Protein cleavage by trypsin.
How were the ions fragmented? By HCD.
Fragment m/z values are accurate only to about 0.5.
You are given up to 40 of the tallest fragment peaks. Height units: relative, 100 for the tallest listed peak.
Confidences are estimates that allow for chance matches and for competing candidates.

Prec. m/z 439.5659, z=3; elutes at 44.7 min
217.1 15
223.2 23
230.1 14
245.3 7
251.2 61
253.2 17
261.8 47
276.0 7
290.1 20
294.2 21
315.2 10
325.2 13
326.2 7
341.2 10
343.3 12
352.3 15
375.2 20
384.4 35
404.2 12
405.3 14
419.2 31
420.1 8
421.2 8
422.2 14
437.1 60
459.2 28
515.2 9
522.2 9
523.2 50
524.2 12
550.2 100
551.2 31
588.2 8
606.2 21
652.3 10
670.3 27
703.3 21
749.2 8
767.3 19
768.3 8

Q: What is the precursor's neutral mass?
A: 1315.676 Da, where the mass equals 3 times (m/z − 1.00728).

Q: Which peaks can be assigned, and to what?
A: y_2 +M(ox)K 294.2 | y_3 +Q 422.2 | y_4 +T 523.2 | y_5 +F 670.3 | y_6 +P 767.3 | y_6²⁺ 384.4 | b_2 +HL 251.2 | b_3 +W 437.1 | b_4 +L 550.2 | y_3-H2O 404.2 | y_5-H2O 652.3 | b_3-H2O 419.2 | b_5-H2O²⁺ 315.2 | a_2 223.2 | b_3-H2O iso1 420.1 | y_4 iso1 524.2 | b_4 iso1 551.2 | y_6 iso1 768.3

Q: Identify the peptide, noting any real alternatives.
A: HLWLPFTQM(ox)K
Confidence: high, 99%

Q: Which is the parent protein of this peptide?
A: L-Lysine--8-amino-7-oxononanoate transaminase (bioK, P53555), residues 12 to 21.

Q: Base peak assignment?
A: The signal at m/z 550.2 is annotated b_4: the first 4 residues (HLWL), charge 1+.

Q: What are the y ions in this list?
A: y2, y3, y4, y5 and y6.

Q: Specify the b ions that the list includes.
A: b2, b3 and b4.